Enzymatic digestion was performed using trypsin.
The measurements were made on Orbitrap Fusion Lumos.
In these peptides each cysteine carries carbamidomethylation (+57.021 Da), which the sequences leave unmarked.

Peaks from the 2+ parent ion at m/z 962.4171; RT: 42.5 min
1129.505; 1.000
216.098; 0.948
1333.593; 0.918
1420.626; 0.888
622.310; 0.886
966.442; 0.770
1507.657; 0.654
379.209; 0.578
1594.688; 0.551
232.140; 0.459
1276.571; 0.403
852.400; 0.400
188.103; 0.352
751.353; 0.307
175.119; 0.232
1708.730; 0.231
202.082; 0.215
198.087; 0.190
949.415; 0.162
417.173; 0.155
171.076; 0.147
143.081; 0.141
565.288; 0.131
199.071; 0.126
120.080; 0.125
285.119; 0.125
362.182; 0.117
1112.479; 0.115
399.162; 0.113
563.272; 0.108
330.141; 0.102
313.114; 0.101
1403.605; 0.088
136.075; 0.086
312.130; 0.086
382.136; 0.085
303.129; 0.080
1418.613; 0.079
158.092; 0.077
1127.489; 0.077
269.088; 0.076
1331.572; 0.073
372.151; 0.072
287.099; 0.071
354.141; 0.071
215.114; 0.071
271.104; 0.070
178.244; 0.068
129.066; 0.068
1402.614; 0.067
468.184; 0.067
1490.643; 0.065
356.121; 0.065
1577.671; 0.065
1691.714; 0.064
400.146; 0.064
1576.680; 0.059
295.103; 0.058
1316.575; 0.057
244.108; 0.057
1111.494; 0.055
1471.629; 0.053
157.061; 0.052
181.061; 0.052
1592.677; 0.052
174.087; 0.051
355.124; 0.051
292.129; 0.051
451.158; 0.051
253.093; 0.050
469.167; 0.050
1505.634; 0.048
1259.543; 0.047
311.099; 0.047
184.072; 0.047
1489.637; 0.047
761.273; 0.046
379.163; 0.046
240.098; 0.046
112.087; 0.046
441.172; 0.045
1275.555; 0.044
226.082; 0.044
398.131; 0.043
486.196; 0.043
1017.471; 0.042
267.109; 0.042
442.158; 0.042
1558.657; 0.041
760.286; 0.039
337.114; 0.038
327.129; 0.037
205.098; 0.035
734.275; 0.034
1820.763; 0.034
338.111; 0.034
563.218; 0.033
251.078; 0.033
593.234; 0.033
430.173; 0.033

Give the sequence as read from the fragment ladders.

With a charge of 2+, the precursor at m/z 962.4171 amounts to 1922.820 Da as a neutral molecule.

From a start of water plus a proton (19.018), the y ions read from the C-terminal end:
y1 175.119: +156.101 = R
y2 232.140: +57.021 = G
y3 379.209: +147.069 = F
y4 565.288: +186.079 = W
y5 622.310: +57.022 = G
y6 751.353: +129.043 = E
y7 852.400: +101.047 = T
y8 966.442: +114.042 = N
y9 1129.505: +163.063 = Y
y10 1276.571: +147.066 = F
y11 1333.593: +57.022 = G
y12 1420.626: +87.033 = S
y13 1507.657: +87.031 = S
y14 1594.688: +87.031 = S
y15 1708.730: +114.042 = N
Remainder from the last y ion to MH+: 215.10 = perhaps N + T, or Q + S (order unknown)

b-ion series, N-terminus onward, starting at 1.007 (a proton):
b2 216.098: +215.091 = perhaps N + T, or Q + S (order unknown)
b3 330.141: +114.043 = N
b4 417.173: +87.032 = S

What the steps support is <215.091>NSSSGFYNTEGWFGR; they leave the rest open.

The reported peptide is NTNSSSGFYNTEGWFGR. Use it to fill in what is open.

215.091: NT, 215.091 by calculation
Total: 1922.818 Da calculated, 1922.820 Da from the precursor.

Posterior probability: 0.99
Assigned peaks:
- R-NH3 immonium, 112.087
- F immonium, 120.080
- Y immonium, 136.075
- y1-NH3, 158.092
- int NS-CO, 174.087
- y1, 175.119
- int NS-H2O, 184.072
- a2, 188.103
- b2-H2O, 198.087
- b2-NH3, 199.071
- int NS, 202.082
- int GF, 205.098
- y2-NH3, 215.114
- b2, 216.098
- y2, 232.140
- int GW, 244.108
- int TNS-H2O, 285.119
- int SGF, 292.129
- int TNS, 303.129
- b3-H2O, 312.130
- b3-NH3, 313.114
- b3, 330.141
- y3-NH3, 362.182
- int YNT, 379.163
- y3, 379.209
- b4-H2O, 399.162
- b4-NH3, 400.146
- b4, 417.173
- b5-H2O, 486.196
- y4, 565.288
- y5, 622.310
- y6, 751.353
- y7, 852.400
- y8-NH3, 949.415
- y8, 966.442
- y9-H2O, 1111.494
- y9-NH3, 1112.479
- y9, 1129.505
- y10-NH3, 1259.543
- y10, 1276.571
- y11-NH3, 1316.575
- y11, 1333.593
- y12-H2O, 1402.614
- y12-NH3, 1403.605
- y12, 1420.626
- y13-H2O, 1489.637
- y13-NH3, 1490.643
- y13, 1507.657
- y14-H2O, 1576.680
- y14-NH3, 1577.671
- y14, 1594.688
- y15-NH3, 1691.714
- y15, 1708.730